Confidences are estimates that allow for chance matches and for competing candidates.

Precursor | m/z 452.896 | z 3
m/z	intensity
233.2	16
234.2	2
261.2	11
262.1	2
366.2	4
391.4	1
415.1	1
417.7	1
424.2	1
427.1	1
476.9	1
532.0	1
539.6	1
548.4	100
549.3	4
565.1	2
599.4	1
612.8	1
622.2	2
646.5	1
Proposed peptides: {"M(ox)LQALAAHDAGSR": "55%", "something else": "45%"}
Peak labels: 366.2 y11^3+; 261.2 b2; 548.4 b11^2+; 233.2 a2

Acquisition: The origin of the sample is Sus scrofa domesticus. SDS protein extraction, SDS-PAGE (4-20%) cut into 20 bands, in-gel digestion, C18 zip-tip cleanup; nanoLC (PepMap C18 50 cm, 90 min gradient) on LTQ Orbitrap Velos, positive DDA top-20 CID. Sample conditions: strain: Pietrain; material: epididymal spermatozoa; health: mature fertile; fraction: gel band 17; extract: SDS extraction, SDS-PAGE in-gel tryptic digest. Peptides were generated by digestion with trypsin. Instrument and fragmentation method: LTQ Orbitrap Velos, CID. MS2 resolution: low (0.5 m/z tolerance).